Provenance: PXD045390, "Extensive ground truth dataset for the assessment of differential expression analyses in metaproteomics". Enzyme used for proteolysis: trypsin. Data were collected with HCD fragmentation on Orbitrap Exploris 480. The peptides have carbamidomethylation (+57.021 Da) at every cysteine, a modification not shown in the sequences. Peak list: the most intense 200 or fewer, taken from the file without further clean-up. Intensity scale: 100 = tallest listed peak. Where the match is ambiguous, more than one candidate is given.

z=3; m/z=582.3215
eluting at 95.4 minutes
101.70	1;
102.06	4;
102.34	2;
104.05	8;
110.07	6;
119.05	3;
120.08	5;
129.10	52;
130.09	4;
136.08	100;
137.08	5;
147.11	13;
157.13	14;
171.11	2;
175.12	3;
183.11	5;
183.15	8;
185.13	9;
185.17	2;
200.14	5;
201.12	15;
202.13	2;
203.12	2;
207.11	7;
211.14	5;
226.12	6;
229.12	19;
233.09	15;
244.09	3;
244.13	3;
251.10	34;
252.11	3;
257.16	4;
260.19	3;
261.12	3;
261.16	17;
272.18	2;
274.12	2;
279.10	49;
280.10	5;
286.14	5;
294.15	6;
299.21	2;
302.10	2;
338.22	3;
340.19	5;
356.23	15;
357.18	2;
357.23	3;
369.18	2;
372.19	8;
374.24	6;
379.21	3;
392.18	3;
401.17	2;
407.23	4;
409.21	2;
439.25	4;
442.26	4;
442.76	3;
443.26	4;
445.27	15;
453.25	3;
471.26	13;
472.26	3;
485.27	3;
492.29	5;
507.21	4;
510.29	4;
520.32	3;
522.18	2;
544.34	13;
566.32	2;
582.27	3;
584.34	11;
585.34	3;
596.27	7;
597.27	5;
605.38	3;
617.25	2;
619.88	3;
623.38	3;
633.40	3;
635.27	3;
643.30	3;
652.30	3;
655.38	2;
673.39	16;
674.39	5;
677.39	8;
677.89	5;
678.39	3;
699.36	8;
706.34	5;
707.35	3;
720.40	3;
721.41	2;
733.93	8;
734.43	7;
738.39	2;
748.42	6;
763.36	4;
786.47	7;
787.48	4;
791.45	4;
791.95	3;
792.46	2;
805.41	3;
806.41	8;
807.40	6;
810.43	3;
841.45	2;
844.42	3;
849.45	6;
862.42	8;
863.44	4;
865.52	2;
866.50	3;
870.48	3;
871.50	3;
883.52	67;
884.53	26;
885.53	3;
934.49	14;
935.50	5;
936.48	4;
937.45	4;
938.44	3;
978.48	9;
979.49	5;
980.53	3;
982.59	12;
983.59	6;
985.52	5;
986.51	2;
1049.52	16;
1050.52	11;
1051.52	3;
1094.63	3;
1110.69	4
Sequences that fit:
#1 YDIDGAKVPLEVALNK (prob. 99%)
Molecular formula: C79H129N19O25 | Calculated monoisotopic mass: 1743.9407 Da | Precursor error: +1.1 ppm | Cleavages seen: 14 of 15 | Observed mass: 1743.943 Da | Order taken from the database: G5-A6
Labelled peaks: E immonium = 102.06, y1-H2O = 129.10, y1-NH3 = 130.09, Y immonium = 136.08, Y immonium M+1 = 137.08, y1 = 147.11, int. AL-CO = 157.13, int. VA = 171.11, int. PL-CO = 183.15, int. AL = 185.13, int. AK = 200.14, int. PL = 211.14, int. DGA = 244.09, y2-NH3 = 244.13, a2 = 251.10, a2 M+1 = 252.11, int. GAK = 257.16, y2 = 261.16, b2 = 279.10, b2 M+1 = 280.10, int. PLE = 340.19, y3-H2O = 356.23, int. IDGA = 357.18, y3-H2O M+1 = 357.23, int. DGAK = 372.19, y3 = 374.24, b3 = 392.18, int. DIDG = 401.17, y8 2+ = 442.26, y8 2+ M+1 = 442.76, y4 = 445.27, b4 = 507.21, int. PLEVA = 510.29, y5 = 544.34, b6-H2O = 617.25, y12 2+ = 619.88, int. PLEVAL = 623.38, b6 = 635.27, y6-H2O = 655.38, y6 = 673.39, y6 M+1 = 674.39, y13 2+ = 677.39, y13 2+ M+1 = 677.89, y13 2+ M+2 = 678.39, y14 2+ = 733.93, y14 2+ M+1 = 734.43, b7 = 763.36, y7 = 786.47, y7 M+1 = 787.48, y15 2+ = 791.45, y15 2+ M+1 = 791.95, y15 2+ M+2 = 792.46, b8-H2O = 844.42, b8 = 862.42, y8-H2O = 865.52, y8-NH3 = 866.50, y8 = 883.52, y8 M+1 = 884.53, y8 M+2 = 885.53, y9 = 982.59, y9 M+1 = 983.59, y10 = 1110.69
Apparently also in the isolation window: IDGEDLLIM[Oxidation]K, charge 2, m/z 581.80; its peaks: b2 = 229.12, b3 = 286.14, y2 = 294.15, y3 = 407.23, y5 = 633.40, b6 = 643.30, y6 = 748.42, y8 = 934.49, y9 = 1049.52